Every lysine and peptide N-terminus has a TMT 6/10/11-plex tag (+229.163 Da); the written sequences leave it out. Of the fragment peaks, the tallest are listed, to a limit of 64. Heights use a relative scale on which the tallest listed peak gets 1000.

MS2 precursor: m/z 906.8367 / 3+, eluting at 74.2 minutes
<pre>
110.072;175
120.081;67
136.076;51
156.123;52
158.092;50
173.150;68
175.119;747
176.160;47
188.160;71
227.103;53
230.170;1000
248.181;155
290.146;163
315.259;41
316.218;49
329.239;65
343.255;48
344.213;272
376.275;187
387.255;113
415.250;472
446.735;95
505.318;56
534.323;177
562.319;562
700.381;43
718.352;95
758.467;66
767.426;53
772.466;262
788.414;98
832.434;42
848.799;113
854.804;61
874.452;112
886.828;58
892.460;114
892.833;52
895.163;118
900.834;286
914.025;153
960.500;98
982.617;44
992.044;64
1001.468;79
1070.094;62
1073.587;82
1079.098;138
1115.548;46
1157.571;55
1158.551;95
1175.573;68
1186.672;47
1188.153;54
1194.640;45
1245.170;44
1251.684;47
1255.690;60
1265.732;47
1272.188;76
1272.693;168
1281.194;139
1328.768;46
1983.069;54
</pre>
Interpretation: NAFPEATIIKPADIFGREDR
Estimated confidence: secure
Modified residues: only the fixed ones | Calculated monoisotopic mass: 2717.4906 Da | Mass error: -0.9 ppm | Matched intensity: 69%
Peak assignments: y1 (175.119), y2 (290.146), y7 (892.460), y7++ (446.735), y10 (1175.573), y17++ (1079.098), y19++ (1188.153), b1 (344.213), b2 (415.250), b3 (562.319), b5 (788.414), b7 (960.500), b8 (1073.587), b9 (1186.672), b10++ (772.466), b13++ (914.025), b19++ (1272.693), y1-NH3 (158.092), y7-H2O (874.452), y10-H2O (1157.571), y10-NH3 (1158.551), y17-H2O++ (1070.094), a1 (316.218), a2 (387.255), a3 (534.323), p-H2O+++ (900.834), int. PE (227.103), Imm-F (120.081), whole tag (230.170)

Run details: Origin (species): Equus caballus. The sample: strain: Warmblood; material: gluteus medius muscle; mixed groups: myofibrillar myopathy and control horses in one TMT10 set; extract: RIPA buffer protein extract, tryptic peptides. The peptides result from digestion with trypsin. The spectra were recorded on Q Exactive HF.